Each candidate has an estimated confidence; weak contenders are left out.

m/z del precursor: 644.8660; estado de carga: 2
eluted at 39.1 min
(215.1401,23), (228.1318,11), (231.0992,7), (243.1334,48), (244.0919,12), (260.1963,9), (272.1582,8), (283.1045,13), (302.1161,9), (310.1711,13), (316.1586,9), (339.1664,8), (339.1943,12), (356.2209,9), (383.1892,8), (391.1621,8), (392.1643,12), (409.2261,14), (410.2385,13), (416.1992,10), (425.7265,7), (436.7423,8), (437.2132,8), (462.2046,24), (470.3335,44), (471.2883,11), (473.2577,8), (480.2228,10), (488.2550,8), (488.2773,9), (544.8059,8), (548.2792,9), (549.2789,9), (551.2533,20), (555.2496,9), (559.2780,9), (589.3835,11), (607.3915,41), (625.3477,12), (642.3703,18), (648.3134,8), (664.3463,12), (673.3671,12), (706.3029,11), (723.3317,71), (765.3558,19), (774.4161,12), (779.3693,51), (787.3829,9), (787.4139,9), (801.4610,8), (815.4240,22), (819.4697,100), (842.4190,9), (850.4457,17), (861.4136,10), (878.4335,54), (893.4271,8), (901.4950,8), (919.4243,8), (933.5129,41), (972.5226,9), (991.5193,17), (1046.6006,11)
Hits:
- LEINPDHPIIK [99%]
Molecular formula: C59H97N15O17
Precursor mass error: -1.0 ppm
Termini: one end was not made by the enzyme
Residues whose order the peaks leave open: L1-E2, P5-D6, P8-I9, I10-K11
Fragment assignments:
ion	m/z
a2	215.14
b2	243.13
y2	260.20
b3	356.22
y7++	410.24
y4	470.33
y5	607.39
internal-PDHPII	673.37
y7-H2O	801.46
y7	819.47
y8	933.51
y9	1046.60

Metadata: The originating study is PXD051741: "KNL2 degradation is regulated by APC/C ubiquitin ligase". The sample was obtained from Arabidopsis thaliana. Sample conditions: extract: IgG bead affinity purification, in-gel tryptic digest. Proteins were cut into peptides with trypsin. Instrument used: maXis.